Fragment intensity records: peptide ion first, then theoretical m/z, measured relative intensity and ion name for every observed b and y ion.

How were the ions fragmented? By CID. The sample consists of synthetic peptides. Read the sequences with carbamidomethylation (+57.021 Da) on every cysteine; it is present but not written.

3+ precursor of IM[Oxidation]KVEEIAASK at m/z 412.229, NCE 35
147.113 5 y1
188.613 2 y4²⁺
234.145 10 y2
244.649 3 b4²⁺
245.155 6 y5²⁺
261.127 8 b2
305.182 19 y3
309.170 4 b5²⁺
373.691 12 b6²⁺
376.219 65 y4
389.222 5 b3
423.732 2 y8²⁺
430.233 14 b7²⁺
465.752 6 b8²⁺
488.290 55 b4
489.303 27 y5
501.270 5 b9²⁺
544.786 9 b10²⁺
561.297 100 y10²⁺
617.333 3 b5
618.346 14 y6
746.375 10 b6
747.388 8 y7
846.457 4 y8

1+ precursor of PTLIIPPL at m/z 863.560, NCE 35
312.192 7 b3
326.207 100 y3
425.276 27 b4
439.292 12 y4
538.360 58 b5
552.376 1 y5
635.413 12 b6
665.460 2 y6
732.465 4 b7

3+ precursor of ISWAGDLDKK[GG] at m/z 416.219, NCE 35
195.129 8 y2²⁺
201.123 25 b2
252.642 3 y3²⁺
261.156 5 y1
309.184 12 y4²⁺
366.698 6 y5²⁺
387.203 4 b3
389.251 17 y2
395.209 18 y6²⁺
430.727 14 y7²⁺
458.240 8 b4
493.751 2 b9²⁺
504.278 26 y3
515.261 16 b5
523.767 100 y8²⁺
567.283 90 y9²⁺
617.362 5 y4
630.288 15 b6
732.389 2 y5
789.410 5 y6
858.399 4 b8
860.447 3 y7

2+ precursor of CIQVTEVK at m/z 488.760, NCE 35
147.113 3 y1
246.181 69 y2
274.122 25 b2
352.203 1 y6²⁺
375.224 6 y3
402.181 20 b3
476.271 24 y4
501.249 6 b4
575.340 31 y5
602.297 3 b5
703.398 100 y6
731.339 7 b6
816.483 2 y7
830.408 8 b7

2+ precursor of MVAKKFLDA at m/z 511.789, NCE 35
205.082 9 y2
231.116 24 b2
279.675 1 b5²⁺
297.168 2 y5²⁺
302.153 8 b3
318.166 2 y3
353.209 2 b6²⁺
361.216 4 y6²⁺
396.734 53 y7²⁺
409.751 8 b7²⁺
430.248 8 b4
446.269 30 y8²⁺
465.234 13 y4
467.265 70 b8²⁺
558.343 9 b5
593.329 25 y5
705.412 7 b6
721.424 19 y6
792.461 100 y7
818.496 17 b7
891.530 11 y8

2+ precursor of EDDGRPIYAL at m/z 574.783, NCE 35
203.139 6 y2
245.077 6 b2
287.117 1 b5²⁺
360.104 2 b3
366.202 5 y3
392.185 1 b7²⁺
452.748 8 y8²⁺
473.717 11 b8²⁺
479.286 2 y4
509.235 100 b9²⁺
510.261 27 y9²⁺
732.440 2 y6
783.363 2 b7
904.489 13 y8
946.427 6 b8
1017.464 6 b9

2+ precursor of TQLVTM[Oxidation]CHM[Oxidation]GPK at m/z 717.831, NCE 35
230.114 24 b2
301.187 18 y3
343.198 47 b3
442.266 24 b4
448.222 18 y4
497.201 6 y8²⁺
546.735 12 y9²⁺
585.281 12 y5
596.251 12 b10²⁺
603.277 59 y10²⁺
644.778 6 b11²⁺
690.349 24 b6
745.312 24 y6
892.347 18 y7
987.439 18 b8
993.395 100 y8
1092.464 35 y9
1134.474 6 b9
1191.495 6 b10
1205.548 24 y10
1288.548 12 b11

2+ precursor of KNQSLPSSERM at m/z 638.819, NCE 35
243.145 5 b2
306.159 4 y2
353.663 4 y6²⁺
371.204 2 b3
378.206 2 b7²⁺
410.205 2 y7²⁺
421.722 3 b8²⁺
435.202 3 y3
453.721 3 y8²⁺
458.236 3 b4
486.243 1 b9²⁺
522.234 4 y4
564.294 50 b10²⁺
571.320 22 b5
574.772 16 y10²⁺
609.266 12 y5
668.373 2 b6
706.319 100 y6
755.405 4 b7
819.403 17 y7
842.437 2 b8
906.435 22 y8
971.479 4 b9
1034.494 18 y9
1127.580 6 b10
1148.536 34 y10

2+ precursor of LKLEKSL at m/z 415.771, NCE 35
132.102 4 y1
219.134 7 y2
242.186 29 b2
242.660 4 b4²⁺
306.708 1 b5²⁺
347.229 9 y3
350.224 12 b6²⁺
355.270 6 b3
359.229 35 y6²⁺
476.271 12 y4
484.313 5 b4
589.356 100 y5
612.408 14 b5
699.440 5 b6
717.451 9 y6

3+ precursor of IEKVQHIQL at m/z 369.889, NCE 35
132.102 17 y1
243.134 21 b2
260.160 3 y2
299.682 3 b5²⁺
424.753 26 b7²⁺
433.266 18 y7²⁺
470.297 5 b4
488.782 100 b8²⁺
497.788 42 y8²⁺
510.303 5 y4
735.415 8 b6

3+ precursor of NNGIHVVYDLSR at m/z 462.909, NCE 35
229.093 19 b2
245.635 6 y4²⁺
262.151 13 y2
286.115 6 b3
318.167 6 b6²⁺
327.166 29 y5²⁺
367.701 10 b7²⁺
375.235 16 y3
376.701 6 y6²⁺
399.199 3 b4
426.235 6 y7²⁺
449.233 10 b8²⁺
490.262 29 y4
494.764 13 y8²⁺
506.746 6 b9²⁺
536.258 10 b5
551.306 23 y9²⁺
563.288 13 b10²⁺
579.817 100 y10²⁺
635.326 6 b6
636.838 32 y11²⁺
653.325 42 y5
734.394 3 b7
752.394 6 y6